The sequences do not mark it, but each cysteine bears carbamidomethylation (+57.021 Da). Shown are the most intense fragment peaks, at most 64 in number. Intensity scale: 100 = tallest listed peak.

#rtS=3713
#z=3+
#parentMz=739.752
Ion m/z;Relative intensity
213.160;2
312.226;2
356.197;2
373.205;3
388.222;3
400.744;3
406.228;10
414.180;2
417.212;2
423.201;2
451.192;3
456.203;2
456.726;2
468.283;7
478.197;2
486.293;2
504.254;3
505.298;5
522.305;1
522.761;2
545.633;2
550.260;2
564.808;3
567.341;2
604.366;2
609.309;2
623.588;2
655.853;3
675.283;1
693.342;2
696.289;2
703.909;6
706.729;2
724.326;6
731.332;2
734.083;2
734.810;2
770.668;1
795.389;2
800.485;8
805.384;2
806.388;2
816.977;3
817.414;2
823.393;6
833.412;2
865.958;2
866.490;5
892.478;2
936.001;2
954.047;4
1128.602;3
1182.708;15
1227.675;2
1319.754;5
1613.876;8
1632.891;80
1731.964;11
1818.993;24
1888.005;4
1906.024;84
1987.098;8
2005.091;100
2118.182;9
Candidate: VLVSSVPESHPLTAPVVVTTGK
Match probability: 99%
Not ruled out: none
PTMs: none
Molecular formula: C100H169N25O31
Bond coverage: 13 of 21
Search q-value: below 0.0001
Protein match: Protein crumbs homolog 2a (crb2a, A0A1S3M6M8)
Protein positions: 853-874
Neutral mass: 2216.234 Da
Annotated peaks: 213.16 (b(2)+) | 312.23 (b(3)+) | 373.21 (int. VSSV) | 388.22 (y(4)-H2O+) | 400.74 (y(8)++) | 406.23 (y(4)+) | 451.19 (int. PESH) | 468.28 (b(5)-H2O+) | 486.29 (b(5)+) | 505.30 (y(5)+) | 604.37 (y(6)+) | 703.91 (y(14)++) | 706.73 (y(21)+++) | 734.08 (prec-NH3+++) | 800.49 (y(8)+) | 866.49 (y(17)++) | 1182.71 (y(12)+) | 1227.68 (b(12)-H2O+) | 1319.75 (y(13)+) | 1613.88 (b(16)+) | 1632.89 (y(16)+) | 1731.96 (y(17)+) | 1818.99 (y(18)+) | 1888.01 (y(19)-H2O+) | 1906.02 (y(19)+) | 1987.10 (y(20)-H2O+) | 2005.09 (y(20)+) | 2118.18 (y(21)+)

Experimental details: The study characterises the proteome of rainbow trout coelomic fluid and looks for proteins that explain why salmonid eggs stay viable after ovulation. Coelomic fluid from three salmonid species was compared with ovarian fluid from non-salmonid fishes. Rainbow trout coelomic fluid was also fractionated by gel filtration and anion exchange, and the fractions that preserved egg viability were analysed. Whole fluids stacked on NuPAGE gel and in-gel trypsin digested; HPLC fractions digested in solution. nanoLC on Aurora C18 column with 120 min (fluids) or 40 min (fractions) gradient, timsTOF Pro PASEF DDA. Proteolytic enzyme: trypsin. Instrument: timsTOF Pro.